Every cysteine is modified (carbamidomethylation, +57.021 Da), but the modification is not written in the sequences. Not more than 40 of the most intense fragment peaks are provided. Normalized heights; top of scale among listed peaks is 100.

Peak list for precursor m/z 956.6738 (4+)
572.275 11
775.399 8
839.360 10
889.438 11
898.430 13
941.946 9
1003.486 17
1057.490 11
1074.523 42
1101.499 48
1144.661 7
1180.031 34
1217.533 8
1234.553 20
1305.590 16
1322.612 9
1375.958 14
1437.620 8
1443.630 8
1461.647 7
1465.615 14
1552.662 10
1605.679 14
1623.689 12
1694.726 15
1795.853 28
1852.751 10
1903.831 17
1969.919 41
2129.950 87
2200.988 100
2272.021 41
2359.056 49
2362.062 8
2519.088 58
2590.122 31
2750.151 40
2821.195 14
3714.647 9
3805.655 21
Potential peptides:
- VVGKDEFNNACACSAACSSGAMVFGDVNDKESEVAK - 90%
Mods: only the fixed ones | Molecular formula: C156H247N45O59S4 | Precursor mass error: +1.8 ppm | Taxon: Flavobacterium johnsoniae | Observed mass: 3822.666 Da | Order not shown by the fragments: V1-F7, G20-K36
Explained peaks: 1795.853 [y17] | 898.430 [y17²⁺] | 941.946 [y18²⁺] | 1969.919 [y19] | 2129.950 [y20] | 2200.988 [y21] | 2272.021 [y22] | 2359.056 [y23] | 1180.031 [y23²⁺] | 2519.088 [y24] | 2590.122 [y25] | 2750.151 [y26] | 2821.195 [y27] | 775.399 [b7] | 889.438 [b8] | 1003.486 [b9] | 1074.523 [b10] | 1234.553 [b11] | 1305.590 [b12] | 1465.615 [b13] | 1552.662 [b14] | 1623.689 [b15] | 1694.726 [b16] | 1057.490 [b10-NH3] | 1217.533 [b11-NH3] | 1605.679 [b15-H2O] | 839.360 [b16-NH3²⁺] | 1437.620 [a13]

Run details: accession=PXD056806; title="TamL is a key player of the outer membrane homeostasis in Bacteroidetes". Taxon: Flavobacterium johnsoniae. Proteins were digested with trypsin. These spectra were measured on timsTOF Pro.